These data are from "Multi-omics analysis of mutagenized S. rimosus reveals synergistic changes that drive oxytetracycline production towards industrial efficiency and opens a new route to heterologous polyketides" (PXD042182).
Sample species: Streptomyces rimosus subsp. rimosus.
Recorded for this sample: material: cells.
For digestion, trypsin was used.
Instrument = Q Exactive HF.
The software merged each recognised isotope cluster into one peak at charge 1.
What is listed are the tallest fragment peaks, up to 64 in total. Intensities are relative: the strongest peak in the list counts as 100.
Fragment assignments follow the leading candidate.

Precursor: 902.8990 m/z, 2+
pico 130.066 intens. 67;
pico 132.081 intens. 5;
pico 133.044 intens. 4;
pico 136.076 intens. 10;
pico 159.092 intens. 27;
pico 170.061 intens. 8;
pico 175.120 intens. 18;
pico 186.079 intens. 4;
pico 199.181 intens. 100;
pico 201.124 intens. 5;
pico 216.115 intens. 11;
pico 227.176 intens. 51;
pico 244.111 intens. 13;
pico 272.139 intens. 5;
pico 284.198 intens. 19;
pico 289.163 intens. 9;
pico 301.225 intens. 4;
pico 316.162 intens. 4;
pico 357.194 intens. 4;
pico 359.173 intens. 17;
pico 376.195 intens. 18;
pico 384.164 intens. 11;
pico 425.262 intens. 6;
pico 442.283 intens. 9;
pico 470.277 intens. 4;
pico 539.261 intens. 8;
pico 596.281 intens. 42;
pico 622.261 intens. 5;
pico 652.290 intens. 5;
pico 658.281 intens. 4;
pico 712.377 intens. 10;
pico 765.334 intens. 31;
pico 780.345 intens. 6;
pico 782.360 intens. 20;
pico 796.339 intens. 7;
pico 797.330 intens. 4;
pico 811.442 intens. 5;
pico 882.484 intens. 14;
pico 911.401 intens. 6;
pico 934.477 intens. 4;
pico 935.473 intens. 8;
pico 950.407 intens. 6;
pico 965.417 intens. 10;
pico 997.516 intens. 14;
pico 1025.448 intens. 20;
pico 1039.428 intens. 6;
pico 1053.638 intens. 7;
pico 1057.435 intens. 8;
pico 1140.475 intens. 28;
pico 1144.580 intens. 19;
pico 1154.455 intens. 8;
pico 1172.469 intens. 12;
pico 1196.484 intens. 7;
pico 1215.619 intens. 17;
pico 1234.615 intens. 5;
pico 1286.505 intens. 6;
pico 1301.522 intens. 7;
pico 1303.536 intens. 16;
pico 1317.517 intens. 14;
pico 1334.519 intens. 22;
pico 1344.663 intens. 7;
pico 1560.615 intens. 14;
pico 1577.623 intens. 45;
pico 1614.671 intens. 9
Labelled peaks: immonium C(cam) = 133.044 | y1 = 175.120 | y3 = 425.262 | y6 = 712.377 | y7 = 811.442 | y8 = 882.484 | y9 = 997.516 | y10 = 1144.580 | y11 = 1215.619 | y12 = 1344.663
Assignment: GGDC(cam)AEAFDAVSAEHIR (probable, 90%)
PTMs: carbamidomethylation on C4; Molecular formula: C74H113N23O28S; Precursor error: -0.6 ppm; Bonds covered: 9 of 16; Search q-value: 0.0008; Species: Streptomyces rimosus